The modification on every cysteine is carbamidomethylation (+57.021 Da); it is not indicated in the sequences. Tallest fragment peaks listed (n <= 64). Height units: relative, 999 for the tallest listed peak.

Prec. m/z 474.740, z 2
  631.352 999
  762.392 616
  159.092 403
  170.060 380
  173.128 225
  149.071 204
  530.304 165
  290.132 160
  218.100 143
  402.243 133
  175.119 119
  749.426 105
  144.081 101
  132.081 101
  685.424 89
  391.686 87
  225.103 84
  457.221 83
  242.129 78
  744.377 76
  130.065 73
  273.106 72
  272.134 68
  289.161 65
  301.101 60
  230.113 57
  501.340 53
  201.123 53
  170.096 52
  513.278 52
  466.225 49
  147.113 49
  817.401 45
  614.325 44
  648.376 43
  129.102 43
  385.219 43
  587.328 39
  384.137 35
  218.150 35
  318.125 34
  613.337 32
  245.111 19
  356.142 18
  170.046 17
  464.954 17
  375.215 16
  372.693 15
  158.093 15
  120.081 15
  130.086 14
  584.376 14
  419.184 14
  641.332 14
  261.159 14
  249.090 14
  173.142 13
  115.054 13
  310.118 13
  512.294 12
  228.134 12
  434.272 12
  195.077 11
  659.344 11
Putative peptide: WMTQINR [confident]
Mods: none
Monoisotopic mass: 947.4647 Da
Intensity explained: 55%
Backbone bonds with an ion: 6 of 6
Order taken from the database: none
Annotated peaks: 158.093 y1-NH3, 159.092 W immonium, 175.119 y1, 228.134 IN internal, 230.113 TQ internal, 272.134 y2-NH3, 289.161 y2, 290.132 a2, 318.125 b2, 372.693 y6-H2O++, 385.219 y3-NH3, 402.243 y3, 466.225 prec-NH3++, 512.294 y4-H2O, 513.278 y4-NH3, 530.304 y4, 613.337 y5-H2O, 614.325 y5-NH3, 631.352 y5, 744.377 y6-H2O, 762.392 y6

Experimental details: The material is from Homo sapiens. Fragmented using HCD.